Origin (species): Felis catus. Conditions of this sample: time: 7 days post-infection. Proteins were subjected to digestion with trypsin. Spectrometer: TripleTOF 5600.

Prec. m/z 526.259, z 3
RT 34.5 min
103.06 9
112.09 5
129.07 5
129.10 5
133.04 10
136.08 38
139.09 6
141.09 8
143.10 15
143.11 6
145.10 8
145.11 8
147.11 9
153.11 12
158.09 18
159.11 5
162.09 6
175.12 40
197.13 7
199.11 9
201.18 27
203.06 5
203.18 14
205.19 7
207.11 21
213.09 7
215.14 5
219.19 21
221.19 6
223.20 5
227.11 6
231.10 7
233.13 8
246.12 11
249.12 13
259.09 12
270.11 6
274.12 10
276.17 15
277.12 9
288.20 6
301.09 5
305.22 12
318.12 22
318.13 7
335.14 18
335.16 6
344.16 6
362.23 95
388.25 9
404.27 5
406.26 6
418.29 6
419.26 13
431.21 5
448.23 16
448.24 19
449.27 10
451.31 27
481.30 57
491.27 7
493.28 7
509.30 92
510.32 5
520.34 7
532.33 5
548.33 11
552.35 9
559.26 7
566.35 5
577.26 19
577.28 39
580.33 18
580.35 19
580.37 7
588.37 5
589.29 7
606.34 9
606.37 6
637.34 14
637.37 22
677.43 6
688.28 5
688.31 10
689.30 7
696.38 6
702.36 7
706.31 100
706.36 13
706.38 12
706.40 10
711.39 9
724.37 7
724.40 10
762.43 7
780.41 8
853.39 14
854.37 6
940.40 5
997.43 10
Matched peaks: 133.04 is imm. C(cam), 158.09 is y1-NH3, 175.12 is y1, 231.10 is internal EE-CO, 246.12 is internal LC(+57.02)-CO, 249.12 is internal FE-CO, 259.09 is internal EE, 274.12 is internal LC(+57.02), 277.12 is internal FE, 318.12 is y2-NH3, 335.14 is y2, 362.23 is b1, 431.21 is y3-NH3, 448.23 is y3, 481.30 is a2, 509.30 is b2, 552.35 is a3, 559.26 is y4-H2O, 577.28 is y4, 580.35 is b3, 637.37 is b4, 688.31 is y5-H2O, 689.30 is y5-NH3, 706.31 is y5, 706.38 is b5-H2O, 724.40 is b5, 853.39 is y6, 940.40 is y7, 997.43 is y8
Leading candidate: (+304.21)-GFAGSFEELC(+57.02)R, probability 99%
Matched intensity: 51%; Cleavages seen: 10 of 10; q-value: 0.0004; From protein: Long-chain-fatty-acid--CoA ligase (ACSL1, A0ABI7X0R7); Location: 642-652; Species: Felis catus; Measured neutral mass: 1575.755 Da